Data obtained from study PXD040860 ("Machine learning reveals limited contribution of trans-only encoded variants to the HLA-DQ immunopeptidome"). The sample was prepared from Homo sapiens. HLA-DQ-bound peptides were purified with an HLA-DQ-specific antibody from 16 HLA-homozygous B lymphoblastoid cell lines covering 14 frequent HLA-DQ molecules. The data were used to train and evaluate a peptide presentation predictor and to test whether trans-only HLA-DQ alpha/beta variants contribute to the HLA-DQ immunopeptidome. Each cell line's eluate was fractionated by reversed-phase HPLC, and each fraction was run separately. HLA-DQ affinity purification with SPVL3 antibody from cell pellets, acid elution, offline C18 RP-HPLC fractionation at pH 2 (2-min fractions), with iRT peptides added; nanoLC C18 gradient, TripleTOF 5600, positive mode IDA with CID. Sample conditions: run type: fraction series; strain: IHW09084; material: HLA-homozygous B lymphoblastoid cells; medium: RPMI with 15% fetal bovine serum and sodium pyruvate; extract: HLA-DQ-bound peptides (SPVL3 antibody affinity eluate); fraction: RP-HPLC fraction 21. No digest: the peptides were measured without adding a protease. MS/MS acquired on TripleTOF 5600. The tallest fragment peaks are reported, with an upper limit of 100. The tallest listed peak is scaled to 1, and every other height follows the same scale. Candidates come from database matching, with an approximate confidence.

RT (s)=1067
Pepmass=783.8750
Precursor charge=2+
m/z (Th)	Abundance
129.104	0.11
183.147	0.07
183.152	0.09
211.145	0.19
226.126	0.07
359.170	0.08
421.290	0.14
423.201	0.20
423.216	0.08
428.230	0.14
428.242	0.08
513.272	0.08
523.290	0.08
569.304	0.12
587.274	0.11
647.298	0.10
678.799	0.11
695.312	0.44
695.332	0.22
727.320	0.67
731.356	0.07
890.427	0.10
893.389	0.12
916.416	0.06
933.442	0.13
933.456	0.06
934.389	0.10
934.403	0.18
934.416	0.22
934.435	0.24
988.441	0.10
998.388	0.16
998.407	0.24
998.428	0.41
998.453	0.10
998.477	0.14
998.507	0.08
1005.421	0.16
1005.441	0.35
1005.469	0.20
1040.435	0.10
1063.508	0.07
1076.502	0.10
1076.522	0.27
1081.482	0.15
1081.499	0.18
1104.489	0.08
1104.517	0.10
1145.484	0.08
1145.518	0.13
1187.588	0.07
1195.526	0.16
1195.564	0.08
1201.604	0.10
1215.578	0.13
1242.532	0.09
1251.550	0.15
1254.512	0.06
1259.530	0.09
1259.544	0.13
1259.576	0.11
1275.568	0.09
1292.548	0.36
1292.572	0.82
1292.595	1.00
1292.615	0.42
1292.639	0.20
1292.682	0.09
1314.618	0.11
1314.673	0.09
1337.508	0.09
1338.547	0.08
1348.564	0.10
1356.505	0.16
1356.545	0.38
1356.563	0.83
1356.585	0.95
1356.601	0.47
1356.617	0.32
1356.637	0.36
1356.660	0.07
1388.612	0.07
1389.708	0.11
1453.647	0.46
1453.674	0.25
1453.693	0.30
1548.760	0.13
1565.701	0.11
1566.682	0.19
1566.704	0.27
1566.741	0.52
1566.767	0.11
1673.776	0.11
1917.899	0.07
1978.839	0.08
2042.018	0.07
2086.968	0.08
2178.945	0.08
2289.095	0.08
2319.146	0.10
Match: LPPNFPYRDDVM(ox)S
Match confidence: 99%
Chemical formula: C70H103N17O22S | Calculated monoisotopic mass: 1565.7184 Da | Error: +10.9 ppm | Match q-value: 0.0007 | From protein: Lysosomal-associated transmembrane protein 4B (LAPTM4B, Q86VI4) | Residues: 227-239 | Organism: Homo sapiens
Peak assignments: 1292.595 [y11-CH4SO]; 1356.585 [y11]; 727.320 [y12++]; 1453.647 [y12]; 998.428 [y8]; 211.145 [b2]; 1081.499 [y9-CH4SO]; 1215.578 [b10]; 569.304 [b5]; 678.799 [y11++]; 1259.530 [y10]; 1314.673 [b11]; 1242.532 [y10-NH3]; 1145.484 [y9]; 1187.588 [a10]; 731.356 [b12++]; 183.147 [a2]